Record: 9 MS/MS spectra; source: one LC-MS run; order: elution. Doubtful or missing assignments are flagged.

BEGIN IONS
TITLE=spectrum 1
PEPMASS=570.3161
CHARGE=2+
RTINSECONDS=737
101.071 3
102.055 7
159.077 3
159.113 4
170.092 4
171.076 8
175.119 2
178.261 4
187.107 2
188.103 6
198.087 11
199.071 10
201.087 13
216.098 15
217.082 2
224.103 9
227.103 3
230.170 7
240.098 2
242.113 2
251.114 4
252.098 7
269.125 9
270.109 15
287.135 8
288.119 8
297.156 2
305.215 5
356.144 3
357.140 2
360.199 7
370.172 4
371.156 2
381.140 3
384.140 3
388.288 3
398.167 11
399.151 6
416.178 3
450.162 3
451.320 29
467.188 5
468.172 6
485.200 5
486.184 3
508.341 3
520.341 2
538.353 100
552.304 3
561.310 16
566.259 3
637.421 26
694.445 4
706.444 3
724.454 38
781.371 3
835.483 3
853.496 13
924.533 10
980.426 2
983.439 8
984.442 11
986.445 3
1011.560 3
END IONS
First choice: QSAESVSK(+304.21) [very high, 99%]
PTMs: a TMTpro tag on K8 | Molecular formula: C41[13C]7H83N11[15N]2O18 | Precursor error: +1.9 ppm | Protein: Mitochondrial import inner membrane translocase subunit TIM44 (Timm44, O35857)
Fragment matches: 538.353 y2; 724.454 y4; 451.320 y1; 637.421 y3; 561.310 precursor-H2O²⁺; 270.109 b3-NH3; 216.098 b2; 853.496 y5; 201.087 internal-AE; 198.087 b2-H2O; 398.167 b4-H2O; 924.533 y6; 199.071 b2-NH3; 269.125 b3-H2O; 287.135 b3; 288.119 internal-SAE; 102.055 imm E; 399.151 b4-NH3; 188.103 a2; 305.215 intact tag; 485.200 b5-H2O; 159.113 internal-SV-CO; 1011.560 y7; 486.184 b5-NH3; 706.444 y4-H2O; 416.178 b4; 835.483 y5-H2O; 101.071 a1; 159.077 internal-SA; 187.107 internal-SV; 520.341 y2-H2O; 217.082 internal-ES

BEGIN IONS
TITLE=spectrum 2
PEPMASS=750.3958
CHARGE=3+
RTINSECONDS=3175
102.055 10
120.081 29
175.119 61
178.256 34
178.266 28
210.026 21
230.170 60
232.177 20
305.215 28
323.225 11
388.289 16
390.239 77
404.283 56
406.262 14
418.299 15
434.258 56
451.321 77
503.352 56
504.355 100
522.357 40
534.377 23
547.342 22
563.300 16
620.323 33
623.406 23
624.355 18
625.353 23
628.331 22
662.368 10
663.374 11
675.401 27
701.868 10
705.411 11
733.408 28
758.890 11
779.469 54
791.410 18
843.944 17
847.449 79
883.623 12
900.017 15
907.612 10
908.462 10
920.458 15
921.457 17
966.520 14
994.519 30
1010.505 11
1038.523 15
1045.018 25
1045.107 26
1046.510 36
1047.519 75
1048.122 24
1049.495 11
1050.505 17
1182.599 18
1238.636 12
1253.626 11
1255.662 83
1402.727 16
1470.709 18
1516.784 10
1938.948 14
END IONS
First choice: (+304.21)-EEGLNFPTYDGK(+304.21)DR [very high, 99%]
PTMs: a TMTpro tag on the N-terminus and a TMTpro tag on K12 | Molecular formula: C87[13C]14H155N21[15N]4O32 | Precursor error: +1.5 ppm | Protein: Calsequestrin-2 (Casq2, O09161)
Fragment matches: 1255.662 y8; 847.449 b5; 390.239 y4²⁺; 175.119 y1; 434.258 b1; 779.469 y4; 620.323 b3; 994.519 b6; 120.081 imm F; 733.408 b4; 305.215 intact tag; 628.331 y8²⁺; 1470.709 b10; 843.944 y12²⁺; 563.300 b2; 1402.727 y9; 966.520 a6; 406.262 a1; 1238.636 y8-NH3; 758.890 y10²⁺; 705.411 a4; 701.868 y9²⁺; 908.462 y13²⁺; 1516.784 y10; 102.055 imm E

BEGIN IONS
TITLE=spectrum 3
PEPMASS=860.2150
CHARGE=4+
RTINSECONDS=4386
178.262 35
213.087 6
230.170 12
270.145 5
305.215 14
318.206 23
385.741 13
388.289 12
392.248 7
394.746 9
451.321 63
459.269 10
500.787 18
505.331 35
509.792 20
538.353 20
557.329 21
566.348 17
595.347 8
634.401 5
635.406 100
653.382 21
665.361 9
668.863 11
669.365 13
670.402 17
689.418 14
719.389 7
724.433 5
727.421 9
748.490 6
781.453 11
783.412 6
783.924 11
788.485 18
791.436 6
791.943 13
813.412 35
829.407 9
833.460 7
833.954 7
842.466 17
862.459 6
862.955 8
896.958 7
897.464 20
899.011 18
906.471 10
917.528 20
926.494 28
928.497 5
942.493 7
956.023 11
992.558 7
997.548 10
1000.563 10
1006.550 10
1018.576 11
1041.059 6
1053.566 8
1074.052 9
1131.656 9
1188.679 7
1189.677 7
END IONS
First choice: (+304.21)-SRQDLFAVDTQTGSVTSLTAGGSAGSWK(+304.21) via the M+2 peak [high, 90%]
PTMs: a TMTpro tag on the N-terminus and a TMTpro tag on K28 | Molecular formula: C136[13C]14H241N37[15N]4O50 | Protein: Acylamino-acid-releasing enzyme (Apeh, Q8R146)
Fragment matches: 451.321 y1; 897.464 b14-NH3²⁺; 305.215 intact tag; 669.365 b9²⁺ M+1; 781.453 y4; 668.863 b9²⁺; 862.955 b13²⁺ M+1; 1053.566 y8; 392.248 b1; 719.389 b10²⁺; 896.958 b14-H2O²⁺; 791.436 b4; 783.412 b11²⁺; 862.459 b13²⁺; 724.433 y3

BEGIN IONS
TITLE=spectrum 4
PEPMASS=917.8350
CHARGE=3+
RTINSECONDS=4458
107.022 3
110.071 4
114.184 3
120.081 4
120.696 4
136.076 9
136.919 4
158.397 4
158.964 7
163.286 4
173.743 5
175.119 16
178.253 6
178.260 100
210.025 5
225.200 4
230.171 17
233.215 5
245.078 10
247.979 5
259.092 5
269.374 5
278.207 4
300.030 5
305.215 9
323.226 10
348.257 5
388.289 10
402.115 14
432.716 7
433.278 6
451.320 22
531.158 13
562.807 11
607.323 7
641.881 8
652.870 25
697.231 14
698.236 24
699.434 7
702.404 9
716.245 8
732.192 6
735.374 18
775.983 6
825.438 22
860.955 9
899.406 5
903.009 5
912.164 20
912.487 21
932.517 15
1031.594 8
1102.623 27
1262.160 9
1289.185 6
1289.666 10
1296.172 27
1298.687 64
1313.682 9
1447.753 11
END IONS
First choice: (+304.21)-K(+304.21)TESIDVMDAVGSNIVVSTR plus a sodium ion in place of a proton (+21.982 Da), site not determined [low, 40%]
Fragment matches: 1102.623 y11; 652.870 b6²⁺; 825.438 b9²⁺; 912.164 precursor-NH3³⁺; 175.119 y1; 932.517 y9; 1447.753 y14; 702.404 b7²⁺; 305.215 intact tag; 860.955 b10²⁺; 1031.594 y10; 1289.185 b19²⁺

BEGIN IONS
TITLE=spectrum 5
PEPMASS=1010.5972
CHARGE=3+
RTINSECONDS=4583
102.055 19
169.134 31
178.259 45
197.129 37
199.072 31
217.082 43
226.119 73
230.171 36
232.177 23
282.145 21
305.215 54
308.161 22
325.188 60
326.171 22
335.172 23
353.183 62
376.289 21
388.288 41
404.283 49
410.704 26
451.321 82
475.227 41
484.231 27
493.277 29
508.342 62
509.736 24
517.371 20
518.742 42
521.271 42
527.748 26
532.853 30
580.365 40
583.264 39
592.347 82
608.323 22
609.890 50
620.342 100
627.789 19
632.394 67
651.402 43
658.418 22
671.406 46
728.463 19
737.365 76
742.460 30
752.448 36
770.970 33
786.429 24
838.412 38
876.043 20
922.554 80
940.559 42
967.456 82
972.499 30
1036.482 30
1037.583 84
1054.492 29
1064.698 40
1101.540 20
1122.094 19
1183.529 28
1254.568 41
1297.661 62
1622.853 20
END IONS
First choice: (+304.21)-VLDK(+304.21)PGPPAGPLEIN(+0.98)GLTAEK(+304.21) [very high, 99%]
PTMs: a TMTpro tag on the N-terminus, a TMTpro tag on K4, deamidation on N15 and a TMTpro tag on K21 | Molecular formula: C119[13C]21H232N26[15N]6O40 | Precursor error: +2.2 ppm | Protein: Titin (Ttn, A2ASS6)
Fragment matches: 1037.583 y7; 451.321 y1; 922.554 y6; 226.119 internal-PAG; 632.394 b3; 305.215 intact tag; 609.890 b6²⁺; 404.283 b1; 651.402 y3; 940.559 b13²⁺; 1064.698 b4; 580.365 y2; 752.448 y4; 770.970 b10²⁺; 532.853 b4²⁺; 742.460 b9²⁺; 658.418 b7²⁺; 376.289 a1; 876.043 b12²⁺; 517.371 b2; 102.055 imm E

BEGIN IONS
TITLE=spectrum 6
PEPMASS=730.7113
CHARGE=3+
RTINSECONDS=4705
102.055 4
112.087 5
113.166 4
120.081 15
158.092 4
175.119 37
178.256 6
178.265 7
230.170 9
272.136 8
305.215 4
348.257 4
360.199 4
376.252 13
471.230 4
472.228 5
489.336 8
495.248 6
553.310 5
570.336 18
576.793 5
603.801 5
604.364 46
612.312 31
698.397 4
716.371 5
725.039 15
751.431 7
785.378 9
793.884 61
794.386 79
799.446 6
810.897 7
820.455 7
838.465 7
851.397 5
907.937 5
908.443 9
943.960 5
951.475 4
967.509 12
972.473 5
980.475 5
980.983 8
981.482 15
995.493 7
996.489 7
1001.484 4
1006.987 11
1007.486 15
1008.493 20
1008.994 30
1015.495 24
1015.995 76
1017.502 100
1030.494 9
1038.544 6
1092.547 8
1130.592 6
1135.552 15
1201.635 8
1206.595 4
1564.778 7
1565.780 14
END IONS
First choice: none found

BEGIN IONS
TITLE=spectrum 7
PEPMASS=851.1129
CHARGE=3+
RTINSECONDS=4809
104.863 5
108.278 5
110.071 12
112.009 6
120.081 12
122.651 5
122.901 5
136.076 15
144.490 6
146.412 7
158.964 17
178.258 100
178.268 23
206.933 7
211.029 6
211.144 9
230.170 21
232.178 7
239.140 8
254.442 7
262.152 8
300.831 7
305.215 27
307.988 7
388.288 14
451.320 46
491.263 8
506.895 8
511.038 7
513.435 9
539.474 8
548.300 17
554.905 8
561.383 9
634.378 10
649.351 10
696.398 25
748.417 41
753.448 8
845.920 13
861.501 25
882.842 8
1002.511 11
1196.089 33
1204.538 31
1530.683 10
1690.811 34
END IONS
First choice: (+304.21)-AGDTVIPLYIPQC(+57.02)GEC(+57.02)K(+304.21) + a sodium ion in place of a proton (+21.982 Da) (site open) [low, 40%]
Fragment matches: 451.320 y1; 748.417 b5; 1690.811 y11; 1204.538 y7; 305.215 intact tag; 861.501 b6; 548.300 b3; 136.076 imm Y; 845.920 y11²⁺; 1002.511 y14²⁺; 649.351 b4

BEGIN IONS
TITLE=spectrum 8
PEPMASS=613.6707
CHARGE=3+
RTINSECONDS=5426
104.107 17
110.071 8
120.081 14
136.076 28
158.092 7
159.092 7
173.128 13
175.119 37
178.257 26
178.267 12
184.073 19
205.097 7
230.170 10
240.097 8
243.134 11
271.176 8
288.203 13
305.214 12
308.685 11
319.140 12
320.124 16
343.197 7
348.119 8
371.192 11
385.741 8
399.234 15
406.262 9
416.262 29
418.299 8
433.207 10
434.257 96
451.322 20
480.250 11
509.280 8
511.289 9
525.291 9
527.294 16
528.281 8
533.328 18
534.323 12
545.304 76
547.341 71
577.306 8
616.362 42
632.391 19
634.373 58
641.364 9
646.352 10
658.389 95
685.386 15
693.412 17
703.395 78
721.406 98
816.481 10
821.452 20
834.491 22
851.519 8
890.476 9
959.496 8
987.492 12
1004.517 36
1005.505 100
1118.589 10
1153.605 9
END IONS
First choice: (+304.21)-ELSSLN(-17.03)SYLEQLR [low, 40%]
Fragment matches: 1005.505 y8; 721.406 b4; 434.257 b1; 658.389 y5; 703.395 b4-H2O; 545.304 y4; 547.341 b2; 634.373 b3; 616.362 b3-H2O; 175.119 y1; 416.262 y3; 136.076 imm Y; 834.491 b5; 821.452 y6; 693.412 a4; 527.294 y4-H2O; 399.234 y3-NH3; 288.203 y2; 987.492 y8-H2O; 305.214 intact tag; 243.134 internal-LE; 371.192 internal-LEQ; 1118.589 y9; 816.481 b5-H2O; 890.476 y7-H2O; 641.364 y5-NH3; 406.262 a1; 528.281 y4-NH3; 271.176 y2-NH3; 348.119 internal-N(-17.03)SY; 158.092 y1-NH3

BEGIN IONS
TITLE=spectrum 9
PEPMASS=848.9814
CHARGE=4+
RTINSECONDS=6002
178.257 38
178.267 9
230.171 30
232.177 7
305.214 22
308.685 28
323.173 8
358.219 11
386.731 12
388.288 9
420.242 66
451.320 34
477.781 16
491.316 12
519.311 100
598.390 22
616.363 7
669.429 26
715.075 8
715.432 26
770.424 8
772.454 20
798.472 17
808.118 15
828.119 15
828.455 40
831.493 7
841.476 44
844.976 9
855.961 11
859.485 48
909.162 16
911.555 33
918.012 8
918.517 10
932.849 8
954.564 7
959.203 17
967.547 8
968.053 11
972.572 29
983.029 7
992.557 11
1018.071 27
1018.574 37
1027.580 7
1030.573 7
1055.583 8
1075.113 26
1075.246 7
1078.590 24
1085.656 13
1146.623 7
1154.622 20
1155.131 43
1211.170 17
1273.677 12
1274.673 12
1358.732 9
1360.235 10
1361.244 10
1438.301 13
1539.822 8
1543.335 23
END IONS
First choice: (+304.21)-DVPVGSIIC(+57.02)ITVEK(+304.21)PQDIEAFK(+304.21) plus a sodium ion in place of a proton (+21.982 Da), site not determined [high, 90%]
Protein: Dihydrolipoyllysine-residue acetyltransferase component of pyruvate dehydrogenase complex, mitochondrial (Dlat, Q8BMF4)
Fragment matches: 519.311 b2; 420.242 b1; 859.485 b6; 841.476 b6-H2O; 1155.131 y14²⁺ M+1; 1018.574 y12²⁺ M+1; 451.320 y1; 911.555 y5; 972.572 b7; 1018.071 y12²⁺; 669.429 y3; 715.432 b4; 598.390 y2; 305.214 intact tag; 772.454 b5; 1154.622 y14²⁺; 798.472 y4; 1211.170 y15²⁺; 1085.656 b8; 1274.673 y8 M+1; 491.316 a2; 1273.677 y8; 968.053 y11²⁺ M+1; 918.517 y10²⁺ M+1; 844.976 y9-NH3²⁺; 967.547 y11²⁺; 918.012 y10²⁺; 954.564 b7-H2O; 831.493 a6; 616.363 b3

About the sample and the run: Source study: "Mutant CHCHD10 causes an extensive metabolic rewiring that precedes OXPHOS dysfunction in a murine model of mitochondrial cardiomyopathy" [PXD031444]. The material is from Mus musculus. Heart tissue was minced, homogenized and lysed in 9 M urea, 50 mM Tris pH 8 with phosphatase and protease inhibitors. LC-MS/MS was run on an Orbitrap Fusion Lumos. Sample conditions: material: heart. Peptides were generated by digestion with trypsin. Acquired on Orbitrap Fusion Lumos with HCD.